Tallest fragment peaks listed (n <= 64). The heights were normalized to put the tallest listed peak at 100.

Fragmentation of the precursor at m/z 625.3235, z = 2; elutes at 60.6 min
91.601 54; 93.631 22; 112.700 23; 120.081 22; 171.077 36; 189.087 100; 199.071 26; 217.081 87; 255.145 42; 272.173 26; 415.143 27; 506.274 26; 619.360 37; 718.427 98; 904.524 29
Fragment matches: 189.087 = a2, 718.427 = y6, 217.081 = b2, 255.145 = y2-NH3, 619.360 = y5, 904.524 = y8, 415.143 = b4-H2O, 199.071 = b2-H2O, 506.274 = y4, 272.173 = y2, 120.081 = Imm-F
ID: SEESVVLSFPR
Certainty: 0.99
Competing matches: none in contention
Mods: none; Elemental formula: C55H88N14O19; Intensity explained: 79%; Protein: Serpin B12 (SERPINB12, Q96P63); Location: 291-301; Organism: Homo sapiens; Order taken from the database: S1-E2, S4-V5, S8-F9, P10-R11

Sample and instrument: Sample species: Homo sapiens. The sample: material: skin, inner arm (sun-protected); extract: insoluble ECM fraction (CNBr digest). Protein cleavage by trypsin. The mass spectrometer was LTQ Orbitrap Velos.